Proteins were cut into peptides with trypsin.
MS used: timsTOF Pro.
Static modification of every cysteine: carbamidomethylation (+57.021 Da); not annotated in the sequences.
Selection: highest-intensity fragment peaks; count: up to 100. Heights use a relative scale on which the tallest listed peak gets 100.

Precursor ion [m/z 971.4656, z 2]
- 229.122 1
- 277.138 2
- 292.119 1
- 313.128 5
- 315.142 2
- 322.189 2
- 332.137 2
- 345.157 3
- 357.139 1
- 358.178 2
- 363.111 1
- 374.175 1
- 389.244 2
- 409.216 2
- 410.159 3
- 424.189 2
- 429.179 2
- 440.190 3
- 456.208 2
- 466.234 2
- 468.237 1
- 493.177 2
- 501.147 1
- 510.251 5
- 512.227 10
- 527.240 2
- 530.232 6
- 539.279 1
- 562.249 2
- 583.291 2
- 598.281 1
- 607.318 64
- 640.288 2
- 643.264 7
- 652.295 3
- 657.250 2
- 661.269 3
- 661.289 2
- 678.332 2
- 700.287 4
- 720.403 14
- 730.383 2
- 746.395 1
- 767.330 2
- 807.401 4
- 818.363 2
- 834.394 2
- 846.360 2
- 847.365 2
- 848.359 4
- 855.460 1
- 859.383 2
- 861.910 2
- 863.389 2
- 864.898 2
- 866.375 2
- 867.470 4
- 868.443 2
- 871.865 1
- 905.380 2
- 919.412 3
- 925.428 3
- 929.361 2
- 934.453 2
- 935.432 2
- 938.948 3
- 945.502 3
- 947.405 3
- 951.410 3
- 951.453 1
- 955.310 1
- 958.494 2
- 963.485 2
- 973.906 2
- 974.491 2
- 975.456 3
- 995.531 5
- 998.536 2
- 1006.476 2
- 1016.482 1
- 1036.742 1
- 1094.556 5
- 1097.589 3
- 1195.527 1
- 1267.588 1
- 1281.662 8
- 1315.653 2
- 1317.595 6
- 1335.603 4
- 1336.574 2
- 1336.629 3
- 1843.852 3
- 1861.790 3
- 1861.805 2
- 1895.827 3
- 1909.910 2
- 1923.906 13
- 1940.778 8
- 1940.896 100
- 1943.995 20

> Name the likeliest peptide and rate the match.
GSWAGAMGQTQFIPTSFR
Match probability: 99%

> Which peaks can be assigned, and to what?
313.128 = b(3)-H2O+, 315.142 = WAG internal, 322.189 = y(2)+, 345.157 = SWA internal, 409.216 = y(3)+, 512.227 = b(6)-H2O+, 530.232 = b(6)+, 607.318 = y(5)+, 643.264 = b(7)-H2O+, 661.269 = b(7)+, 700.287 = b(8)-H2O+, 720.403 = y(6)+, 818.363 = a(9)+, 846.360 = b(9)+, 847.365 = b(9)+ isotope, 867.470 = y(7)+, 919.412 = a(10)+, 934.453 = y(17)-NH3++, 947.405 = b(10)+, 995.531 = y(8)+, 1281.662 = y(11)+, 1317.595 = b(13)-H2O+, 1335.603 = b(13)+